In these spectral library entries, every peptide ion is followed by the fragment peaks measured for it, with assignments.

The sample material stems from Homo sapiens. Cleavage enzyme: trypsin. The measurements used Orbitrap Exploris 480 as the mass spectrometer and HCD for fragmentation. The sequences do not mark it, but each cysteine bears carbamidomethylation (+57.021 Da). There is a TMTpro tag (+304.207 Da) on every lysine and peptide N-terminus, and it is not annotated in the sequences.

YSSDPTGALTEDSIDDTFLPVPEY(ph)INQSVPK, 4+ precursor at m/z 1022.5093
  Mz = 120.080, rel = 5, id = immonium F
  Mz = 169.133, rel = 6, id = int PV-CO
  Mz = 197.128, rel = 5, id = int PV
  Mz = 199.107, rel = 3, id = int PT
  Mz = 215.138, rel = 2, id = int LT
  Mz = 227.102, rel = 6, id = int PE
  Mz = 231.097, rel = 3, id = int TE
  Mz = 243.108, rel = 3, id = int NQ
  Mz = 274.689, rel = 4, id = y2(2+)
  Mz = 305.214, rel = 3, id = tag ion
  Mz = 312.129, rel = 3
  Mz = 314.098, rel = 6, id = int EDS-H2O
  Mz = 332.108, rel = 6, id = int EDS
  Mz = 346.124, rel = 2, id = int TED
  Mz = 415.145, rel = 5
  Mz = 427.181, rel = 2
  Mz = 451.318, rel = 6, id = y1
  Mz = 468.275, rel = 4, id = b1
  Mz = 469.232, rel = 4
  Mz = 470.131, rel = 30, id = int PEY(ph)
  Mz = 497.743, rel = 13
  Mz = 506.749, rel = 5
  Mz = 528.229, rel = 3
  Mz = 542.267, rel = 18
  Mz = 547.366, rel = 3
  Mz = 548.371, rel = 100, id = y2
  Mz = 555.220, rel = 7
  Mz = 583.215, rel = 18, id = int PEY(ph)I
  Mz = 598.809, rel = 5
  Mz = 640.327, rel = 3
  Mz = 642.340, rel = 3, id = b3
  Mz = 647.440, rel = 7, id = y3
  Mz = 649.333, rel = 8
  Mz = 666.252, rel = 4, id = int PVPEY(ph)
  Mz = 697.258, rel = 10, id = int PEY(ph)IN
  Mz = 704.849, rel = 4
  Mz = 714.284, rel = 4
  Mz = 734.472, rel = 10, id = y4
  Mz = 757.368, rel = 35, id = b4
  Mz = 779.336, rel = 6, id = int PVPEY(ph)I
  Mz = 779.894, rel = 12, id = y10(2+)
  Mz = 796.873, rel = 3
  Mz = 806.379, rel = 3
  Mz = 808.289, rel = 2
  Mz = 814.883, rel = 3
  Mz = 825.316, rel = 10, id = int PEY(ph)INQ
  Mz = 862.531, rel = 3, id = y5
  Mz = 877.955, rel = 4, id = y12(2+)
  Mz = 894.337, rel = 5
  Mz = 934.999, rel = 2
  Mz = 955.468, rel = 11, id = b6
  Mz = 976.574, rel = 6, id = y6
  Mz = 993.406, rel = 7
  Mz = 1011.416, rel = 3
  Mz = 1012.490, rel = 8, id = b7
  Mz = 1083.527, rel = 29, id = b8
  Mz = 1189.527, rel = 2
  Mz = 1196.611, rel = 23, id = b9
  Mz = 1297.659, rel = 7, id = b10
  Mz = 1426.701, rel = 6, id = b11
  Mz = 1541.725, rel = 4, id = b12
  Mz = 1558.783, rel = 4, id = y10
  Mz = 1610.749, rel = 2, id = b13-H2O
  Mz = 1629.762, rel = 2
How sure: 99%

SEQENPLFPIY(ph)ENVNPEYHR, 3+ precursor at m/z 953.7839
  Mz = 102.055, rel = 16, id = immonium E
  Mz = 114.128, rel = 18
  Mz = 116.070, rel = 12
  Mz = 120.081, rel = 27, id = immonium F
  Mz = 175.119, rel = 12, id = y1
  Mz = 183.149, rel = 56
  Mz = 183.151, rel = 7
  Mz = 211.144, rel = 21
  Mz = 226.282, rel = 12
  Mz = 244.093, rel = 18
  Mz = 312.178, rel = 7, id = y2
  Mz = 325.177, rel = 6
  Mz = 373.079, rel = 9
  Mz = 389.698, rel = 23
  Mz = 392.246, rel = 14, id = b1
  Mz = 433.225, rel = 7
  Mz = 447.221, rel = 11
  Mz = 454.173, rel = 15, id = int PIY(ph)
  Mz = 475.241, rel = 13, id = y3
  Mz = 495.246, rel = 19
  Mz = 521.288, rel = 17, id = b2
  Mz = 545.145, rel = 7
  Mz = 583.216, rel = 14, id = int PIY(ph)E
  Mz = 649.347, rel = 22, id = b3
  Mz = 650.350, rel = 28
  Mz = 697.258, rel = 9, id = int PIY(ph)EN
  Mz = 701.335, rel = 50, id = y5
  Mz = 739.429, rel = 9
  Mz = 778.390, rel = 29, id = b4
  Mz = 798.353, rel = 10, id = y6-NH3
  Mz = 806.855, rel = 9
  Mz = 807.357, rel = 17
  Mz = 815.379, rel = 11, id = y6
  Mz = 816.382, rel = 20
  Mz = 864.438, rel = 8, id = a5
  Mz = 865.441, rel = 9
  Mz = 892.432, rel = 100, id = b5
  Mz = 989.483, rel = 8, id = b6
  Mz = 1029.493, rel = 9
  Mz = 1102.570, rel = 19, id = b7
  Mz = 1157.532, rel = 10, id = y9
  Mz = 1221.642, rel = 9, id = a8
  Mz = 1249.640, rel = 8, id = b8
  Mz = 1250.639, rel = 12, id = b8 13C
  Mz = 1259.563, rel = 7
  Mz = 1321.601, rel = 7
  Mz = 1366.531, rel = 7
  Mz = 1402.568, rel = 15
  Mz = 1516.656, rel = 8
  Mz = 1532.738, rel = 13
  Mz = 1555.400, rel = 7
  Mz = 1583.626, rel = 7
  Mz = 1594.692, rel = 7
  Mz = 1610.700, rel = 12, id = y12
  Mz = 1611.704, rel = 34
  Mz = 1613.707, rel = 30
  Mz = 1716.361, rel = 8
  Mz = 1759.768, rel = 7
  Mz = 1981.393, rel = 8
  Mz = 2080.059, rel = 7
  Mz = 2193.168, rel = 7
  Mz = 2230.642, rel = 7
  Mz = 2434.587, rel = 8
  Mz = 2850.457, rel = 8
How sure: 99%

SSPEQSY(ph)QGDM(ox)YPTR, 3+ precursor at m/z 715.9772
  Mz = 101.071, rel = 42, id = immonium Q
  Mz = 114.127, rel = 20
  Mz = 136.062, rel = 7
  Mz = 136.075, rel = 14, id = immonium Y
  Mz = 142.086, rel = 9
  Mz = 152.056, rel = 9
  Mz = 175.119, rel = 17, id = y1
  Mz = 198.087, rel = 6
  Mz = 199.107, rel = 10, id = int PT
  Mz = 216.042, rel = 59, id = immonium Y(ph)
  Mz = 227.102, rel = 14, id = int PE
  Mz = 274.671, rel = 7
  Mz = 279.663, rel = 6
  Mz = 285.063, rel = 8
  Mz = 302.145, rel = 6
  Mz = 303.074, rel = 17, id = int SY(ph)-CO
  Mz = 313.058, rel = 9, id = int SY(ph)-H2O
  Mz = 331.069, rel = 14, id = int SY(ph)
  Mz = 339.129, rel = 6
  Mz = 353.190, rel = 9
  Mz = 355.161, rel = 9, id = int PEQ
  Mz = 356.192, rel = 7, id = y3-NH3
  Mz = 373.219, rel = 69, id = y3
  Mz = 374.235, rel = 6
  Mz = 392.246, rel = 23, id = b1
  Mz = 424.089, rel = 8
  Mz = 431.122, rel = 10
  Mz = 451.282, rel = 6, id = a2
  Mz = 451.703, rel = 14
  Mz = 459.127, rel = 8, id = int QSY(ph)
  Mz = 461.267, rel = 38, id = b2-H2O
  Mz = 479.277, rel = 88, id = b2
  Mz = 483.210, rel = 8, id = y8-H2O(2+)
  Mz = 536.281, rel = 20, id = y4
  Mz = 570.159, rel = 5
  Mz = 596.211, rel = 7
  Mz = 619.318, rel = 26, id = y5-CH4SO
  Mz = 626.134, rel = 9
  Mz = 677.378, rel = 17, id = a4
  Mz = 683.317, rel = 10, id = y5
  Mz = 699.284, rel = 8
  Mz = 704.372, rel = 6
  Mz = 705.372, rel = 100, id = b4
  Mz = 722.399, rel = 8
  Mz = 734.346, rel = 10, id = y6-CH4SO
  Mz = 791.367, rel = 38, id = y7-CH4SO
  Mz = 798.343, rel = 9, id = y6
  Mz = 805.437, rel = 14, id = a5
  Mz = 818.046, rel = 6
  Mz = 833.431, rel = 40, id = b5
  Mz = 855.365, rel = 49, id = y7
  Mz = 871.334, rel = 13
  Mz = 892.469, rel = 5, id = a6
  Mz = 902.399, rel = 12
  Mz = 902.452, rel = 21, id = b6-H2O
  Mz = 919.425, rel = 29, id = y8-CH4SO
  Mz = 920.463, rel = 9, id = b6
  Mz = 966.397, rel = 11, id = y8-NH3
  Mz = 983.422, rel = 18, id = y8
  Mz = 1162.453, rel = 9, id = y9-CH4SO
  Mz = 1226.452, rel = 8, id = y9
  Mz = 1249.487, rel = 17, id = y10-CH4SO
  Mz = 1295.476, rel = 8, id = y10-H2O
  Mz = 1313.484, rel = 11, id = y10
How sure: 99%

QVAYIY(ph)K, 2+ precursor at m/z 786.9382
  Mz = 114.128, rel = 14
  Mz = 136.076, rel = 10, id = immonium Y
  Mz = 140.107, rel = 7
  Mz = 147.102, rel = 4
  Mz = 175.119, rel = 8
  Mz = 175.156, rel = 9
  Mz = 216.042, rel = 4, id = immonium Y(ph)
  Mz = 230.170, rel = 42
  Mz = 232.177, rel = 9
  Mz = 248.194, rel = 6
  Mz = 305.215, rel = 34, id = tag ion
  Mz = 322.241, rel = 4
  Mz = 388.288, rel = 11
  Mz = 405.278, rel = 20, id = a1
  Mz = 432.270, rel = 5
  Mz = 433.273, rel = 100, id = b1
  Mz = 433.283, rel = 5
  Mz = 451.320, rel = 36, id = y1
  Mz = 504.347, rel = 19, id = a2
  Mz = 532.342, rel = 60, id = b2
  Mz = 532.354, rel = 5
  Mz = 603.379, rel = 66, id = b3
  Mz = 614.383, rel = 7
  Mz = 694.350, rel = 55, id = y2
  Mz = 723.952, rel = 5
  Mz = 727.468, rel = 6
  Mz = 737.950, rel = 11, id = parent-H3PO4(2+)
  Mz = 738.447, rel = 17, id = a4
  Mz = 746.955, rel = 79
  Mz = 766.443, rel = 71, id = b4
  Mz = 777.933, rel = 6, id = parent-H2O(2+)
  Mz = 778.426, rel = 7, id = parent-NH3(2+)
  Mz = 804.331, rel = 7
  Mz = 807.434, rel = 32, id = y3
  Mz = 813.337, rel = 5
  Mz = 862.500, rel = 4, id = b5-NH3
  Mz = 879.526, rel = 40, id = b5
  Mz = 882.399, rel = 4
  Mz = 890.531, rel = 7
  Mz = 961.569, rel = 8
  Mz = 970.498, rel = 44, id = y4
  Mz = 1041.535, rel = 32, id = y5
  Mz = 1042.589, rel = 10
  Mz = 1122.557, rel = 9, id = b6
  Mz = 1140.568, rel = 4
  Mz = 1140.603, rel = 23, id = y6
  Mz = 1187.586, rel = 4
  Mz = 1251.638, rel = 4
  Mz = 1254.599, rel = 4
  Mz = 1260.620, rel = 5
  Mz = 1268.662, rel = 5
  Mz = 1315.754, rel = 7
  Mz = 1317.767, rel = 9
  Mz = 1333.768, rel = 16
  Mz = 1335.780, rel = 13
  Mz = 1336.781, rel = 18
  Mz = 1343.707, rel = 16
  Mz = 1395.714, rel = 7
  Mz = 1397.726, rel = 5
  Mz = 1398.721, rel = 10
  Mz = 1412.737, rel = 10
  Mz = 1413.734, rel = 30
  Mz = 1415.745, rel = 36
  Mz = 1416.747, rel = 49
How sure: 99%